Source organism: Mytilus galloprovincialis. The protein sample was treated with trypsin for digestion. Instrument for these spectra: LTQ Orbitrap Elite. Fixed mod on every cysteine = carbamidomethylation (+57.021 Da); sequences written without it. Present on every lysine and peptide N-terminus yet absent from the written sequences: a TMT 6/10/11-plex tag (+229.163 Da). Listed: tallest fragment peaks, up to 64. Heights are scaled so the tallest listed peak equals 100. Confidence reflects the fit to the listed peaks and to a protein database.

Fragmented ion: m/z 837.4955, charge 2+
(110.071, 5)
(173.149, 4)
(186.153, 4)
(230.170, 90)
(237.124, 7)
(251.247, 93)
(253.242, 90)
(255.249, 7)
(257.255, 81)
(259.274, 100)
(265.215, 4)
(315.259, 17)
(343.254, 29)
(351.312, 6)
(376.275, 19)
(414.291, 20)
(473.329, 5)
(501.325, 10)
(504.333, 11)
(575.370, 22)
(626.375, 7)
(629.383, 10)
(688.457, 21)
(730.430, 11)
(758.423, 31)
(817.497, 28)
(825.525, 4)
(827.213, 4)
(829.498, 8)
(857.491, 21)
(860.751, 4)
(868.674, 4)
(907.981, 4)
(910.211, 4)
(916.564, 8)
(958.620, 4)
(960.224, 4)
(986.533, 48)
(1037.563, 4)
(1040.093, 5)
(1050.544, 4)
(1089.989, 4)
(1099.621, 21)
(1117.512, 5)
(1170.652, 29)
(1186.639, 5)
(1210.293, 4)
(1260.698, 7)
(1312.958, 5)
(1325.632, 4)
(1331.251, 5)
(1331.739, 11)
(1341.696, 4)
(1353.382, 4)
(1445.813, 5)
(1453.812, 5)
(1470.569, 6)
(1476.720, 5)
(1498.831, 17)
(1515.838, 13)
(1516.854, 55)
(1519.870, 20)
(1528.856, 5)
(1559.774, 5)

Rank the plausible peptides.
LASQEVELAQK
Reliability: 0.99

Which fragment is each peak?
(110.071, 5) [none]
(173.149, 4) [none]
(186.153, 4) [none]
(230.170, 90) [whole tag]
(237.124, 7) [none]
(251.247, 93) [none]
(253.242, 90) [none]
(255.249, 7) [none]
(257.255, 81) [none]
(259.274, 100) [none]
(265.215, 4) [none]
(315.259, 17) [a1]
(343.254, 29) [b1]
(351.312, 6) [none]
(376.275, 19) [y1]
(414.291, 20) [b2]
(473.329, 5) [a3]
(501.325, 10) [b3]
(504.333, 11) [y2]
(575.370, 22) [y3]
(626.375, 7) [none]
(629.383, 10) [b4]
(688.457, 21) [y4]
(730.430, 11) [a5]
(758.423, 31) [b5]
(817.497, 28) [y5]
(825.525, 4) [none]
(827.213, 4) [none]
(829.498, 8) [a6]
(857.491, 21) [b6]
(860.751, 4) [none]
(868.674, 4) [none]
(907.981, 4) [none]
(910.211, 4) [none]
(916.564, 8) [y6]
(958.620, 4) [none]
(960.224, 4) [none]
(986.533, 48) [b7]
(1037.563, 4) [none]
(1040.093, 5) [none]
(1050.544, 4) [none]
(1089.989, 4) [none]
(1099.621, 21) [b8]
(1117.512, 5) [none]
(1170.652, 29) [b9]
(1186.639, 5) [none]
(1210.293, 4) [none]
(1260.698, 7) [y9]
(1312.958, 5) [none]
(1325.632, 4) [none]
(1331.251, 5) [none]
(1331.739, 11) [y10]
(1341.696, 4) [none]
(1353.382, 4) [none]
(1445.813, 5) [none]
(1453.812, 5) [none]
(1470.569, 6) [none]
(1476.720, 5) [none]
(1498.831, 17) [none]
(1515.838, 13) [none]
(1516.854, 55) [none]
(1519.870, 20) [none]
(1528.856, 5) [none]
(1559.774, 5) [none]

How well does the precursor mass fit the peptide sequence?
Theoretical m/z = 837.4955, thus error = 0.0 ppm.

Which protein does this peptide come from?
Dynein heavy chain, axonemal (MGAL_10B063050, A0A8B6DPS1), residues 3065 to 3075 (other genes whose proteins hold it: 1).